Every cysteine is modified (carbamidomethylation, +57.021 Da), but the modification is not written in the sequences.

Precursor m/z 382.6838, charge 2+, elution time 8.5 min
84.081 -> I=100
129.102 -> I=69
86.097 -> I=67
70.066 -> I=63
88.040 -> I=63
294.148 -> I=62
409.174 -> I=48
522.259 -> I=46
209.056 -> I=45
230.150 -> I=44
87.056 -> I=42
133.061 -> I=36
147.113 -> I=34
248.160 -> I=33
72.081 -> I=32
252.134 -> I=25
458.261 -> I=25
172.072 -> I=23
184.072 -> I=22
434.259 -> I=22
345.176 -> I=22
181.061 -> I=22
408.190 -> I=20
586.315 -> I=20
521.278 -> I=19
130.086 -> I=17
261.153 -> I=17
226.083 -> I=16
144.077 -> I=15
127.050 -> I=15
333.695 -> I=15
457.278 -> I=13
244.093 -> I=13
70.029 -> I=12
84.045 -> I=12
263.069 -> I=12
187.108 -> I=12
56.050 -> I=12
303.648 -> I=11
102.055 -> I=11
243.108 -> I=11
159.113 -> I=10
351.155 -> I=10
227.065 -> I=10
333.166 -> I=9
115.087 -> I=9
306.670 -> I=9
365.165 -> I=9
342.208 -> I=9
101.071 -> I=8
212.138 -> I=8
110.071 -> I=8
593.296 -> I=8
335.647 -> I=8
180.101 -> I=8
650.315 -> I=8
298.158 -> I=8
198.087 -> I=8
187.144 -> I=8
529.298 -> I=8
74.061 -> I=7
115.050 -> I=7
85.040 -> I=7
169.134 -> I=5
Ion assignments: 84.08 (immonium K-NH3) | 129.10 (y1-H2O) | 86.10 (immonium L/I) | 88.04 (immonium D) | 294.15 (y2) | 409.17 (y3) | 522.26 (y4) | 230.15 (y2-CH4SO) | 87.06 (a1) | 147.11 (y1) | 458.26 (y4-CH4SO) | 172.07 (b2) | 345.18 (y3-CH4SO) | 586.32 (y6-CH4SO) | 130.09 (y1-NH3) | 226.08 (b3-NH3) | 144.08 (a2) | 243.11 (b3) | 593.30 (y5) | 650.32 (y6) | 529.30 (y5-CH4SO)
Top hit: NGAIDM(+15.99)K
ID confidence: confident
Modifications: oxidation on M6
Molecular formula: C30H53N9O12S
Theoretical neutral mass: 763.3534 Da
Error: -0.5 ppm
Explained intensity: 53%
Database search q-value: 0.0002
Protein's organism: Mytilus edulis
Order taken from the database: none

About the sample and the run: Sample from Mytilus edulis. Sample conditions: material: digestive gland mitochondria; extract: phosphoprotein enrichment; treatment: normoxic control. Proteolysis: trypsin. The peptides were measured on Q Exactive.